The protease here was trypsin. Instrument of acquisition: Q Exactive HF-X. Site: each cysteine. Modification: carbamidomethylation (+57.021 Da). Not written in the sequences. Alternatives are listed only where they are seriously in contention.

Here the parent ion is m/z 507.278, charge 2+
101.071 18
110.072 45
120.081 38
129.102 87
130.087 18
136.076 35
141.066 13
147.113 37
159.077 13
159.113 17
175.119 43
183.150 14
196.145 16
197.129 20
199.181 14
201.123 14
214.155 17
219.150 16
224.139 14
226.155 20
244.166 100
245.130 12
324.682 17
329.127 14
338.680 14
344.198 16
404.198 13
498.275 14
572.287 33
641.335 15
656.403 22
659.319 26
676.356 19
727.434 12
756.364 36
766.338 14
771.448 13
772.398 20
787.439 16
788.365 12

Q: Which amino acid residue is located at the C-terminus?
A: Lysine (K)

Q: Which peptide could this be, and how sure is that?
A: QLLSPACPK (firm)

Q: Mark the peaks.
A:
| m/z | ion |
|---|---|
| 101.071 | a1 |
| 129.102 | y1-18 |
| 130.087 | y1-17 |
| 147.113 | y1 |
| 214.155 | a2 |
| 224.139 | b2-18 |
| 226.155 | y2-18 |
| 244.166 | y2 |
| 329.127 | int PAC |
| 404.198 | y3 |
| 498.275 | parent-18^2 |
| 572.287 | y5 |
| 659.319 | y6 |
| 772.398 | y7 |

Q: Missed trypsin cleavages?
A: No missed cleavages.

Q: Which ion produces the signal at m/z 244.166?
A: The ion observed at m/z 244.166 is y2. It represents the last 2 residues (PK), charge 1+.

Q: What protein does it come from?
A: Myosin heavy chain (DPMN_036159, A0A9D4MD52, Dreissena polymorpha), residues 296 to 304.

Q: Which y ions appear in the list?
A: y1, y2, y3, y5, y6 and y7.